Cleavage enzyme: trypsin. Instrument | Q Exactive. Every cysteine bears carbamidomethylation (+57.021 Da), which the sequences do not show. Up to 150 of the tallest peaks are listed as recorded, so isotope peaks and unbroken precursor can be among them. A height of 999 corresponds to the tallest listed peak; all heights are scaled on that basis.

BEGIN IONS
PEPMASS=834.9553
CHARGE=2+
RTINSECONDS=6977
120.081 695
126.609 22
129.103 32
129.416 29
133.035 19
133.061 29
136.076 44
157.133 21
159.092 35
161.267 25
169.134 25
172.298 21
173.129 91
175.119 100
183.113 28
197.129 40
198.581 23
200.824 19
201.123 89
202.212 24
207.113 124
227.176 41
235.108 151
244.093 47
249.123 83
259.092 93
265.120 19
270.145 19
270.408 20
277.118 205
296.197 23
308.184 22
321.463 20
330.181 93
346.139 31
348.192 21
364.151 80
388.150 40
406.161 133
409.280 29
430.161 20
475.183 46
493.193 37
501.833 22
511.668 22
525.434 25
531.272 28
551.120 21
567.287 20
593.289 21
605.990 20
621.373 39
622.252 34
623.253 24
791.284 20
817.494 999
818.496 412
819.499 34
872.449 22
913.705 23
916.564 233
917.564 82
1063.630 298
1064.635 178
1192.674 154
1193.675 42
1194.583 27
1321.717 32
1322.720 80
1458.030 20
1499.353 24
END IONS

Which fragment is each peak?
- 175.119: y1+
- 621.373: y5+
- 817.494: y7+
- 916.564: y8+
- 1063.630: y9+
- 1192.674: y10+
- 1321.717: y11+
- 201.123: b2+
- 348.192: b3+
- 183.113: b2-H2O+
- 330.181: b3-H2O+
- 173.129: a2+
- 169.134: internal VP-CO
- 197.129: internal VP
- 207.113: internal SF-CO
- 235.108: internal SF
- 249.123: internal FE-CO
- 259.092: internal EE
- 277.118: internal FE
- 296.197: internal VPV
- 346.139: internal SFE-H2O
- 364.151: internal SFE
- 388.150: internal FEE-H2O
- 406.161: internal FEE
- 409.280: internal PVVL
- 493.193: internal SFEE
- 120.081: Imm-F
- 818.496: y7+ M+1
- 819.499: y7+ M+2
- 917.564: y8+ M+1
- 1064.635: y9+ M+1
- 1193.675: y10+ M+1

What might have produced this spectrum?
ISFEEFVPVVLSFR
Probability correct: 99%

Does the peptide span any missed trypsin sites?
None present.

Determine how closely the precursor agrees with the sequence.
theoretical_mz=834.9534; error=+2.2 ppm.

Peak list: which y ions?
y1, y5, y7, y8, y9, y10 and y11.

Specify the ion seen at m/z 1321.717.
It is y11+ at m/z 1321.717: the last 11 residues (EEFVPVVLSFR), charge 1+.